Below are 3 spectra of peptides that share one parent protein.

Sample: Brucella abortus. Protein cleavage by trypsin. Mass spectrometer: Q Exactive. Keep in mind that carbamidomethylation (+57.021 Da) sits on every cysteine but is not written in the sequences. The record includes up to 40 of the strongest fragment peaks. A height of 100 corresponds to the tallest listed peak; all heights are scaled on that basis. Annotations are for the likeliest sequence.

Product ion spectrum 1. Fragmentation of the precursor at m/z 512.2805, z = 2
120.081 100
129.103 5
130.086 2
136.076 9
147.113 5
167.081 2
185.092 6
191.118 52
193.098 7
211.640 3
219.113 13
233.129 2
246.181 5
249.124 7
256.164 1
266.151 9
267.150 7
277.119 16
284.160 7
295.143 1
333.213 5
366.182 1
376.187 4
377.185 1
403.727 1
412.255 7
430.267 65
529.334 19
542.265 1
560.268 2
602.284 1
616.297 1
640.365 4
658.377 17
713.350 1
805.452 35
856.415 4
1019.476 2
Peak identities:
120.08 → imm F
129.10 → y1-18
130.09 → y1-17
147.11 → y1
167.08 → internal-PS-18
185.09 → internal-PS
191.12 → a2
219.11 → b2
246.18 → y2
249.12 → internal-FE-28
256.16 → y5-18^2+
266.15 → internal-VPS-18
267.15 → internal-FF-28
277.12 → internal-FE
284.16 → internal-VPS
295.14 → internal-FF
333.21 → y3
366.18 → b3
376.19 → internal-FEV
412.26 → y4-18
430.27 → y4
529.33 → y5
640.37 → y6-18
658.38 → y6
805.45 → y7
Top hit: AFFEVPSVK
Match probability: 99%

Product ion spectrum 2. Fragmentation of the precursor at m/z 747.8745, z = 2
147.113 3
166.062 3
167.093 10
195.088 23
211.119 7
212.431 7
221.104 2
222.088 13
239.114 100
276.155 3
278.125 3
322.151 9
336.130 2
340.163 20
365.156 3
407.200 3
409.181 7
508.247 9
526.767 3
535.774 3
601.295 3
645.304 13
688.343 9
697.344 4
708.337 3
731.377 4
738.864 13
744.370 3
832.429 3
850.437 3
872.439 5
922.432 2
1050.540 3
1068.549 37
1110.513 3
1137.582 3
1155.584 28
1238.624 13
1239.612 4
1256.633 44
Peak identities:
147.11 → y1
211.12 → a2
221.10 → b2-18
239.11 → b2
276.16 → y2
322.15 → b3-18
340.16 → b3
407.20 → y3
409.18 → b4-18
508.25 → y4
535.77 → b10-18^2+
601.30 → b11-18^2+
645.30 → y5
688.34 → y12-18^2+
697.34 → y12^2+
738.86 → parent-18^2+
744.37 → y6
832.43 → b8-18
850.44 → b8
872.44 → y7
1050.54 → y9-18
1068.55 → y9
1137.58 → y10-18
1155.58 → y10
1238.62 → y11-18
1239.61 → y11-17
1256.63 → y11
Top hit: THTSPVQVHTMEK
Match probability: 99%

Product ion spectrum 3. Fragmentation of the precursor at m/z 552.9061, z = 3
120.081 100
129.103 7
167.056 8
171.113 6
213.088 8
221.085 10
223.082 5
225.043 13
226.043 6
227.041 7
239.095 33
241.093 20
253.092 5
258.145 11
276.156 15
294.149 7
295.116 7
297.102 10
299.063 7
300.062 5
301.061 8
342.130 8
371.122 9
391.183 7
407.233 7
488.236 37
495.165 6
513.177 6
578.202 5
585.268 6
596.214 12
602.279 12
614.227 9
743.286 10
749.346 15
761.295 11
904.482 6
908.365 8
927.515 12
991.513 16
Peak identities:
120.08 → imm F
129.10 → y1-18
213.09 → internal-PD
253.09 → internal-HD
258.15 → y2-18
276.16 → y2
342.13 → internal-PDE
391.18 → y3
488.24 → y4
495.17 → b4-18
513.18 → b4
596.21 → b5-18
602.28 → y5
614.23 → b5
743.29 → b6-18
749.35 → y6
761.30 → b6
908.37 → b7
Top hit: EMHDTFFFNPDEK
Match probability: 99%

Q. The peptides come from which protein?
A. Phenylalanine--tRNA ligase alpha subunit (pheS, Q57AE0).

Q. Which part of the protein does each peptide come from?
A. EMHDTFFFNPDEK (155-167), THTSPVQVHTMEK (175-187), AFFEVPSVK (249-257).

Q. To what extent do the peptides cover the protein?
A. 35 of 369 residues; coverage 9%.